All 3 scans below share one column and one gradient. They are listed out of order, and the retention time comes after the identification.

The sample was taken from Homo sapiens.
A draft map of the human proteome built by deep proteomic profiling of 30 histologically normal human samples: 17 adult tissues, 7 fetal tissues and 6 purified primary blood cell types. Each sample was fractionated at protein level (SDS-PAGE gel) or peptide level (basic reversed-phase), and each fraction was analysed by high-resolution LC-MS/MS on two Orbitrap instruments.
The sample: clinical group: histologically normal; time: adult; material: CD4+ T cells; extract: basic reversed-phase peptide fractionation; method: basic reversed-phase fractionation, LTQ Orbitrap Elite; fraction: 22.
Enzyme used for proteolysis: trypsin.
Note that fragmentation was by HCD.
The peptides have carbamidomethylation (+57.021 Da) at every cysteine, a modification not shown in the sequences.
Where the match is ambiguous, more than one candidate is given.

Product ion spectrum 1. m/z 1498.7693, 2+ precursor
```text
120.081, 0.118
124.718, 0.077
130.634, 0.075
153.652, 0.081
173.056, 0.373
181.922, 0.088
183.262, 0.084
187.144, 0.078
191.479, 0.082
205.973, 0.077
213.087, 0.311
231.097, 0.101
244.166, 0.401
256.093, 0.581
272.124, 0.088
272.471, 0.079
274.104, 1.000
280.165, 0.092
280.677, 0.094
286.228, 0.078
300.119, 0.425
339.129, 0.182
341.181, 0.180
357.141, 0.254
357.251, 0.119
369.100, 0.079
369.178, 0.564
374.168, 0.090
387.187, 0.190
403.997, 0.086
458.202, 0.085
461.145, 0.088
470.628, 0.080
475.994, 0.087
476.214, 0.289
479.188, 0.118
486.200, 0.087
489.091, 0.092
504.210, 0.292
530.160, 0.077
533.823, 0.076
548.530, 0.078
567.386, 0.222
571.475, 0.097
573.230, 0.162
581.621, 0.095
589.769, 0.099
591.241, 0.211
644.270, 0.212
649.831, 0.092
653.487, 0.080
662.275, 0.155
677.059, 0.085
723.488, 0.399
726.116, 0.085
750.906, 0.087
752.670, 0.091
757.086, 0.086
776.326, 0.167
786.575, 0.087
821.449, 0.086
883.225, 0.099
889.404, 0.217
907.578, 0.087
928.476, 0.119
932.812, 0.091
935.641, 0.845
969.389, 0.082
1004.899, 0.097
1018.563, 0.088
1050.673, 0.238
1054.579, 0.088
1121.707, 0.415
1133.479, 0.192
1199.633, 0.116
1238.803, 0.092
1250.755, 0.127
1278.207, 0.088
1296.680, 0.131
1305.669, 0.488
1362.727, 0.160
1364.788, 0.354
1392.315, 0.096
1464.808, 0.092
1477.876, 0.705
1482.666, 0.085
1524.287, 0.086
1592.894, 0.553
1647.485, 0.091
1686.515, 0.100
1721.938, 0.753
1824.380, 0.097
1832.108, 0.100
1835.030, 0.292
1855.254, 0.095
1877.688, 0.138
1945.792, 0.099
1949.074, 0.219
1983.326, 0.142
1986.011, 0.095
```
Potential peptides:
  (+43.01)-ETLPDSGFSANIEDINEADLVRPLLPK, probability 99%
Ion assignments: immonium F at 120.081; b1 at 173.056; int(PD) at 213.087; y2 at 244.166; b2-H2O at 256.093; b2 at 274.104; int(PDS) at 300.119; int(PDSG) at 357.141; y3 at 357.251; b3-H2O at 369.178; b3 at 387.187; int(PDSGF) at 504.210; y5 at 567.386; int(PDSGFS) at 591.241; y6 at 723.488; y8 at 935.641; y9 at 1050.673; y10 at 1121.707; y22^2 at 1199.633; y11 at 1250.755; y24-H2O^2 at 1296.680; y24^2 at 1305.669; y12 at 1364.788; y13 at 1477.876; y14 at 1592.894; y15 at 1721.938; y16 at 1835.030; y17 at 1949.074
RT (min): 72.3

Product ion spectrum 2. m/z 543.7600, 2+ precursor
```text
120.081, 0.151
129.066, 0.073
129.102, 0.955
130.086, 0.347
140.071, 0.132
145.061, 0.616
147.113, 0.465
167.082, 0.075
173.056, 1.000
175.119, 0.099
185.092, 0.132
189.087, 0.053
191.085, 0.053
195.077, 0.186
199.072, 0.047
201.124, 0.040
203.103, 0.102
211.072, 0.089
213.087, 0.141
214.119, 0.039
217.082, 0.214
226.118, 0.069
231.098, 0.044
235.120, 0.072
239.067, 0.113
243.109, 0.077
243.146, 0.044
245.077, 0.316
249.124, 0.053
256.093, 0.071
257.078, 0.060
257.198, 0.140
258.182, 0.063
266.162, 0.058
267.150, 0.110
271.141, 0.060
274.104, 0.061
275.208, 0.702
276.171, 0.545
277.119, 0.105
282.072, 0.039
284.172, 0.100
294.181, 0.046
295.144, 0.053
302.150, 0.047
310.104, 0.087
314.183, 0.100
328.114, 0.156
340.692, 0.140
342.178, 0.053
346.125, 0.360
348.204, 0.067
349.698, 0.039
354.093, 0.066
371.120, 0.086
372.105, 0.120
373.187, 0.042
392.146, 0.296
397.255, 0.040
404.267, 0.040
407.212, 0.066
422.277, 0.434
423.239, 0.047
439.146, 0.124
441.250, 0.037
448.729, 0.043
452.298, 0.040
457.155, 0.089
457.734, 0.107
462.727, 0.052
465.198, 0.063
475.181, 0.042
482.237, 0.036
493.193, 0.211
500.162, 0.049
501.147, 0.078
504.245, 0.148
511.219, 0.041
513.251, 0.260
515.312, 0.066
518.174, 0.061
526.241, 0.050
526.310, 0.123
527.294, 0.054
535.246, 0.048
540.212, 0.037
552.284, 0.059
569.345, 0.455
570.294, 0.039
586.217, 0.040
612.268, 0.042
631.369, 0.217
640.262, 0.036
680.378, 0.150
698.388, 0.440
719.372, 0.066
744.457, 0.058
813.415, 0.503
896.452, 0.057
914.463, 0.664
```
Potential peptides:
  (+43.01)-ETDEFFKK, probability 99%
Ion assignments: immonium F at 120.081; y1-H2O at 129.102; y1-NH3 at 130.086; a1 at 145.061; y1 at 147.113; b1 at 173.056; int(TD-CO) at 189.087; int(TD-H2O) at 199.072; int(TD) at 217.082; int(DE) at 245.077; int(EF-CO) at 249.124; b2-H2O at 256.093; y2-H2O at 257.198; y2-NH3 at 258.182; int(FF-CO) at 267.150; b2 at 274.104; y2 at 275.208; int(FK) at 276.171; int(EF) at 277.119; int(FF) at 295.144; int(TDE-H2O) at 328.114; y5-H2O^2 at 340.692; int(TDE) at 346.125; y5^2 at 349.698; b3-H2O at 371.120; int(DEF) at 392.146; y3-H2O at 404.267; y6^2 at 407.212; y3 at 422.277; int(FFK) at 423.239; y7-H2O^2 at 448.729; y7^2 at 457.734; int(TDEF) at 493.193; b4-H2O at 500.162; b4 at 518.174; precursor-NH3^2 at 535.246; int(EFFK) at 552.284; y4 at 569.345; y5-H2O at 680.378; y5 at 698.388; y6 at 813.415; y7-H2O at 896.452; y7 at 914.463
RT (min): 41.6

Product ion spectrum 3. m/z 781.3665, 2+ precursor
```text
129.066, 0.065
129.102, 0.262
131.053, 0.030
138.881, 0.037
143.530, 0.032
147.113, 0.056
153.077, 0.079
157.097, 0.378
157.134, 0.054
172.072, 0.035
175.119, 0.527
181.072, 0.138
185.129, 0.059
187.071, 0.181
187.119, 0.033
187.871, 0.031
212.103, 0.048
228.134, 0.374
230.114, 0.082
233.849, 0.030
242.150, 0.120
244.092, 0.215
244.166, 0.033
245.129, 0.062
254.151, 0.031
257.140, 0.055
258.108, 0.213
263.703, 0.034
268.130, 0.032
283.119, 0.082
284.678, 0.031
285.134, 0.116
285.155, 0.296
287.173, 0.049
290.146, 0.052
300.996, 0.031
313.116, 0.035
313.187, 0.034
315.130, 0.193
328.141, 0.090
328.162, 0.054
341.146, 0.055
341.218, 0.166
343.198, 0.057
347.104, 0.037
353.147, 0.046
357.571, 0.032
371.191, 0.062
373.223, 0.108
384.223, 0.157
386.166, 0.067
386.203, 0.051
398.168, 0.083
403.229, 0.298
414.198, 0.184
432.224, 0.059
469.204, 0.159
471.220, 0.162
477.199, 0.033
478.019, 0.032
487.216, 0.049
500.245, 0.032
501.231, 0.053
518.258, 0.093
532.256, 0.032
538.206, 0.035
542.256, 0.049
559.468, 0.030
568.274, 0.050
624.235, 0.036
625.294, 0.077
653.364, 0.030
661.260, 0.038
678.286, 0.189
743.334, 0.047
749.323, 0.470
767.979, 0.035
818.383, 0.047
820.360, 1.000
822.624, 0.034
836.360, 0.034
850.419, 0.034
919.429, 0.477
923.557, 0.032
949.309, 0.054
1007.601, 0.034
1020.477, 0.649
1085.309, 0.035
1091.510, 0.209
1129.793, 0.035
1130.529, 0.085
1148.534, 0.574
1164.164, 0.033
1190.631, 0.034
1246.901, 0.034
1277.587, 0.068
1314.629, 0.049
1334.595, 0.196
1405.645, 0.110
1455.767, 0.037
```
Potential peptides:
  (+43.01)-LAGEGATVAACDLDR, probability 99%
Ion assignments: int(AG) at 129.066; a1 at 129.102; b1 at 157.097; y1 at 175.119; int(GE) at 187.071; int(GAT-H2O) at 212.103; b2 at 228.134; int(GAT) at 230.114; int(VAA) at 242.150; int(GEG) at 244.092; int(AGE) at 258.108; b3 at 285.155; y2 at 290.146; int(AGEG) at 315.130; int(ATVA) at 343.198; int(ACD) at 347.104; y3-NH3 at 386.203; y3 at 403.229; b4 at 414.198; b5 at 471.220; y4-H2O at 500.245; y4-NH3 at 501.231; y4 at 518.258; b6 at 542.256; b7-H2O at 625.294; y5-NH3 at 661.260; y5 at 678.286; y6 at 749.323; y7 at 820.360; y8 at 919.429; y9 at 1020.477; y10 at 1091.510; y11-H2O at 1130.529; y11 at 1148.534; y12 at 1277.587; y13 at 1334.595; y14 at 1405.645
RT (min): 55.9